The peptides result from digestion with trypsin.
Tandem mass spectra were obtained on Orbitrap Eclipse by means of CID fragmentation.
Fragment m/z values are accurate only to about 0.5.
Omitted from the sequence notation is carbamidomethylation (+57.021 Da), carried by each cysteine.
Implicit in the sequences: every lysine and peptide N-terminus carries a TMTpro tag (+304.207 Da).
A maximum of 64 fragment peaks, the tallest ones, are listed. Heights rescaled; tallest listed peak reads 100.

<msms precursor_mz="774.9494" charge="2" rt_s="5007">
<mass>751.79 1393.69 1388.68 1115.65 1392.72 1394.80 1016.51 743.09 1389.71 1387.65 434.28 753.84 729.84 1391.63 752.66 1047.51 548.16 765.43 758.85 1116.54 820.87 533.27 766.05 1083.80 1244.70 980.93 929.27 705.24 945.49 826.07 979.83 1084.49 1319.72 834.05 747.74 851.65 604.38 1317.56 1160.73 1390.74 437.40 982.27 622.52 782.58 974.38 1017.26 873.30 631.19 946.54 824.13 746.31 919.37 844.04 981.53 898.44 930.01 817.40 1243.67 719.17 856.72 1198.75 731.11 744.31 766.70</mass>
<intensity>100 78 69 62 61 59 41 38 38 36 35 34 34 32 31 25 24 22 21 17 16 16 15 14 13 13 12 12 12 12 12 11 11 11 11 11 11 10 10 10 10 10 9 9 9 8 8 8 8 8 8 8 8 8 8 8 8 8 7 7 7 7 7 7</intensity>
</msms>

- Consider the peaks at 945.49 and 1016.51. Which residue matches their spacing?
  It works out to 71.02, which fits alanine (A) (residue mass 71.04).

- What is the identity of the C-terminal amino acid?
  Arginine (R).

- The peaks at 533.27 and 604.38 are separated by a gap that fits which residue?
  The gap amounts to 71.11; the matching residue is alanine (A) at residue mass 71.04.

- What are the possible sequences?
  EVATS(+27.99)VQLTLR [85%] / EVAT(+27.99)SVQLTLR [5%]

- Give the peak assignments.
  y8 = 945.49, y9 +A = 1016.51, y10 +V = 1115.65, b1 +E = 434.28, b2 +V = 533.27, b3 +A = 604.38, b4 +T = 705.24, b6 +S(+27.99)V = 919.37, b7 +Q = 1047.51, b8 +L = 1160.73, b9-H2O = 1243.67, b9-NH3 = 1244.70, precursor-H2O++ = 766.05, y8 isotope = 946.54, y10 isotope = 1116.54

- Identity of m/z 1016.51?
  The peak at m/z 1016.51 comes from y9, that is, the last 9 residues (ATSVQLTLR), charge 1+.

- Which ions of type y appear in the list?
  y8, y9 and y10.

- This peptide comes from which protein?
  Uricase (Uox, P25688), residues 42 to 52.

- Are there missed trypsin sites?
  No site was missed.